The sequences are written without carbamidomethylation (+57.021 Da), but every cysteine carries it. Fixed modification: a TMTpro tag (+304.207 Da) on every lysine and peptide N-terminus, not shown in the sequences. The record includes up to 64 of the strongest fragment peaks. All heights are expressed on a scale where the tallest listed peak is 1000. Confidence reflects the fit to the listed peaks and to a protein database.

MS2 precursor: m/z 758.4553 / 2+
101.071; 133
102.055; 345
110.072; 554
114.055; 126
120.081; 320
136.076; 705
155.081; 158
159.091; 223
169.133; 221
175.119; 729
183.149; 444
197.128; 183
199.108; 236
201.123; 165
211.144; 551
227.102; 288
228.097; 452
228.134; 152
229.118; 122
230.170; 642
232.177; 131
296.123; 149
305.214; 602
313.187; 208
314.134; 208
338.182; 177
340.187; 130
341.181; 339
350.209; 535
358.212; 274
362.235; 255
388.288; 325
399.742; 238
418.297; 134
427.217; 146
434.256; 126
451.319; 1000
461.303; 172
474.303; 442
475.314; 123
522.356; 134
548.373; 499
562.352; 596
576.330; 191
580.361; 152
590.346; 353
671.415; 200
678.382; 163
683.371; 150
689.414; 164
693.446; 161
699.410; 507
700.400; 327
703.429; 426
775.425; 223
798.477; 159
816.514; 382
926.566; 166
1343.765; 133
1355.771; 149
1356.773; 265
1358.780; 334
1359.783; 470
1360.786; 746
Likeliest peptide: GVELLPESLVR, probability 99%
Theoretical neutral mass: 1514.8993 Da | Precursor mass error: -2.1 ppm | From protein: At5g10830 (At5g10830, Q9LEV6) | Location: 223-233 | Protein's organism: Arabidopsis thaliana | Residues the ladder does not order: P6-E7, S8-V10
Peak assignments:
102.055 imm E
175.119 y1
296.123 internal-PES-H2O
305.214 intact tag
314.134 internal-PES
340.187 internal-LPE
362.235 b1
427.217 internal-LPES
461.303 b2
474.303 y4
562.352 a3
590.346 b3
683.371 y6-NH3
700.400 y6
703.429 b4
816.514 b5
926.566 y8

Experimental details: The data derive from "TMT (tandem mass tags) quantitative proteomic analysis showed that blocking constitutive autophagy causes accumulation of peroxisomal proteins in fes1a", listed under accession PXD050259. Species of origin: Arabidopsis thaliana. Experimental condition: material: seedlings; medium: MS solid medium. Proteolysis: trypsin. The spectra come from Q Exactive HF, and fragmentation was by HCD.